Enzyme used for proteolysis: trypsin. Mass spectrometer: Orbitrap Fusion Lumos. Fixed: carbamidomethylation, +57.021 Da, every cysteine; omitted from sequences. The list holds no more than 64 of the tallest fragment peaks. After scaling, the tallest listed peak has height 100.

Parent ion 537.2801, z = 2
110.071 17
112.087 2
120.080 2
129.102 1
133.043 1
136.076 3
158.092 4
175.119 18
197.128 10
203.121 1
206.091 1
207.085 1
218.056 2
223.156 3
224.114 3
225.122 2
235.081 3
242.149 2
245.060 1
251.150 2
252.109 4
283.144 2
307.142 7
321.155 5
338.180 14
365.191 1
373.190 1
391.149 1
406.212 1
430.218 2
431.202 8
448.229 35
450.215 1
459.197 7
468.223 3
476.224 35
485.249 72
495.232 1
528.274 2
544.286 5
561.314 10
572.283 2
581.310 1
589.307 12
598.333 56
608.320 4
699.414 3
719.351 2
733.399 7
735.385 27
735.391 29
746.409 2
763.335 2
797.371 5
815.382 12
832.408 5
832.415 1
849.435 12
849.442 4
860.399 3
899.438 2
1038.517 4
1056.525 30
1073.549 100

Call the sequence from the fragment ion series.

Precursor at m/z 537.2801 and 2+, hence neutral mass 1072.546 Da.

From a start of water plus a proton (19.018), the y ions read from the C-terminal end:
y1 175.119: +156.101 = R
y2 338.180: +163.061 = Y
y3 485.249: +147.069 = F
y4 598.333: +113.084 = L/I
y5 735.391: +137.058 = H
y6 849.435: +114.044 = N
Whole peptide (MH+) minus the last y ion: 224.12 = residues left unassigned

Here is the b series, read from the N-terminus and starting from a proton (1.007):
b 225.122: +224.115 = residues left unassigned
b 476.224: +251.102 = perhaps H + N (order unknown)
b 589.307: +113.083 = L/I
b 899.438: +310.131 = perhaps F + Y (order unknown)
Beyond the last b ion, up to the whole peptide (MH+, less water): 156.10 = R

Partial sequence: (224.115 Da)NHLFYR. Leu and Ile weigh the same, so both are written L.

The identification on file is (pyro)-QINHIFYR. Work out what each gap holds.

(pyro)-QI accounts for the 224.115 gap (calc. 224.116).
Whole peptide: calculated 1072.545 Da, measured 1072.546.

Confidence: firm
Annotated peaks: 110.071 [imm. H]; 112.087 [imm. R-NH3]; 120.080 [imm. F]; 136.076 [imm. Y]; 158.092 [y1-NH3]; 175.119 [y1]; 197.128 [a2]; 223.156 [int. HI-CO]; 224.114 [int. NH-CO]; 225.122 [b2]; 251.150 [int. HI]; 252.109 [int. NH]; 321.155 [b3-H2O]; 338.180 [y2]; 365.191 [int. INH]; 448.229 [a4]; 459.197 [b4-NH3]; 468.223 [y3-NH3]; 476.224 [b4]; 485.249 [y3]; 528.274 [precursor-H2O²⁺]; 561.314 [a5]; 572.283 [b5-NH3]; 581.310 [y4-NH3]; 589.307 [b5]; 598.333 [y4]; 719.351 [b6-NH3]; 735.391 [y5]; 832.408 [y6-NH3]; 849.435 [y6]; 899.438 [b7]; 1073.549 [precursor]